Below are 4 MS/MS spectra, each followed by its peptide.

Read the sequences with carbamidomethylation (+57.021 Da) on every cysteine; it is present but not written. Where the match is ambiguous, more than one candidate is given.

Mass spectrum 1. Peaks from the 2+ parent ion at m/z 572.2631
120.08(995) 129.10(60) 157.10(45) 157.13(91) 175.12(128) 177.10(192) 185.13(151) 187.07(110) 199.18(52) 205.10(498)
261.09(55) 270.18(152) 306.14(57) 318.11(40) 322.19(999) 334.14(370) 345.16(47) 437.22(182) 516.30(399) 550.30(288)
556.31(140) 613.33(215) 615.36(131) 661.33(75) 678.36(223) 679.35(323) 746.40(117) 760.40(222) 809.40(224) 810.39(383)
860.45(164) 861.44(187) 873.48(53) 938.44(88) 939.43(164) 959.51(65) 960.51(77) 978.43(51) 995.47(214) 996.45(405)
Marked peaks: y1 = 175.12, y2 = 322.19, y3 = 437.22, y4 = 550.30, y5 = 679.35, y6 = 810.39, y7 = 939.43, y8 = 996.45, b2 = 205.10, b3 = 334.14, y5-H2O = 661.33, y8-H2O = 978.43, a2 = 177.10, a3 = 306.14, int(GE) = 187.07, int(EM) = 261.09, int(GEM) = 318.11, Imm-F = 120.08
Ranked matches:
1. FGEMQ[Deamidated]LDFR 98%

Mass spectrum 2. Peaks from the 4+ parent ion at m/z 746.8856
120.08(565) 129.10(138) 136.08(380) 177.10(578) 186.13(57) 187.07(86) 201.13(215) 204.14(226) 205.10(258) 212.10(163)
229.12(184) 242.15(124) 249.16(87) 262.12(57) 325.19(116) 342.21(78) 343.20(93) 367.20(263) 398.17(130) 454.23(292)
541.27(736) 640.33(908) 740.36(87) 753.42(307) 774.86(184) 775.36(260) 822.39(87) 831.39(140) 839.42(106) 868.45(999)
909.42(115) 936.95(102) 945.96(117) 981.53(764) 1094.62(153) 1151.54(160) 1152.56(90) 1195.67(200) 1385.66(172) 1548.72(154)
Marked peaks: y2 = 204.14, y3 = 367.20, y4 = 454.23, y5 = 541.27, y6 = 640.33, y7 = 753.42, y8 = 868.45, y9 = 981.53, y10 = 1094.62, y11 = 1195.67, b2 = 205.10, b3 = 262.12, b8 = 909.42, b10 = 1151.54, b12 = 1385.66, b13 = 1548.72, b13++ = 774.86, b14++ = 831.39, b16++ = 945.96, y1-H2O = 129.10, y2-H2O = 186.13, b14-H2O++ = 822.39, b16-H2O++ = 936.95, a2 = 177.10, int(GE) = 187.07, int(LD-CO) = 201.13, int(LD) = 229.12, int(QL) = 242.15, int(IQT-H2O) = 325.19, int(LLD) = 342.21, int(IQT) = 343.20, int(SFY) = 398.17, Imm-F = 120.08, Imm-Y = 136.08, b13++ isotope = 775.36
Ranked matches:
1. GFGEDFKQLESFYIQTLLDIVSSYGK 99%

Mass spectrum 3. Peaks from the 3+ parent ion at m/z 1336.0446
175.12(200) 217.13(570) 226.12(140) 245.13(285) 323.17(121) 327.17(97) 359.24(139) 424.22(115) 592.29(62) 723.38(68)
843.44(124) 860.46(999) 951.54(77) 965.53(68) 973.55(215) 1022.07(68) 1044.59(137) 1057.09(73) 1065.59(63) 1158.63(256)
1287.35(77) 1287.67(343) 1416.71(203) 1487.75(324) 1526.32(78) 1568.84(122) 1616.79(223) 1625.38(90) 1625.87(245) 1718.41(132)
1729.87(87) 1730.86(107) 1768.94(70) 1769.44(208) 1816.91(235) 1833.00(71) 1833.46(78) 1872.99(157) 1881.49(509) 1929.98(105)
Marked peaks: y1 = 175.12, y3 = 359.24, y8 = 860.46, y9 = 973.55, y10 = 1044.59, y11 = 1158.63, y12 = 1287.67, y13 = 1416.71, y14 = 1487.75, y15 = 1616.79, y16 = 1729.87, y17 = 1816.91, y18 = 1929.98, y31++ = 1568.84, y32++ = 1625.38, y33++ = 1718.41, y34++ = 1768.94, y36++ = 1881.49, b2 = 245.13, y8-NH3 = 843.44, y36-NH3++ = 1872.99, a2 = 217.13, int(PQ) = 226.12, int(PPQ) = 323.17, int(PQT) = 327.17, int(PPQT) = 424.22, int(PPQTWL) = 723.38, y32++ isotope = 1625.87, y16 isotope = 1730.86, y34++ isotope = 1769.44
Ranked matches:
1. FPPQTWLSALRPSGPALSGLLSLEAEENALPGFAEALR 99%

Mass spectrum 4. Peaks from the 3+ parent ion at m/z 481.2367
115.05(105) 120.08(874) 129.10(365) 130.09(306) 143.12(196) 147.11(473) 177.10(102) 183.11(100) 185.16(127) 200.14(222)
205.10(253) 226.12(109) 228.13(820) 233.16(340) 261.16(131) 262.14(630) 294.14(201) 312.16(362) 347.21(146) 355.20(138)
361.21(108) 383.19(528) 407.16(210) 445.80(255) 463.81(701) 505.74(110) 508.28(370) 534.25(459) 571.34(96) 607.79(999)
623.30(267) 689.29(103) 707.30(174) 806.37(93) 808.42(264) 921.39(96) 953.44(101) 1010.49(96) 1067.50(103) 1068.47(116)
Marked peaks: y1 = 147.11, y2 = 262.14, y3 = 361.21, y4 = 508.28, y5 = 623.30, y5++ = 312.16, y7 = 808.42, y9 = 1010.49, y9++ = 505.74, y10 = 1067.50, y10++ = 534.25, y11++ = 607.79, b2 = 115.05, b3 = 228.13, y1-H2O = 129.10, y1-NH3 = 130.09, a3 = 200.14, int(FG-CO) = 177.10, int(FG) = 205.10, int(IF-CO) = 233.16, int(IF) = 261.16, int(FGSD) = 407.16, Imm-F = 120.08
Ranked matches:
1. GGIFGSDGKDFVDK 99%

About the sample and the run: The sample is from Homo sapiens. The protein sample was treated with trypsin for digestion. Fragment ions were generated by HCD.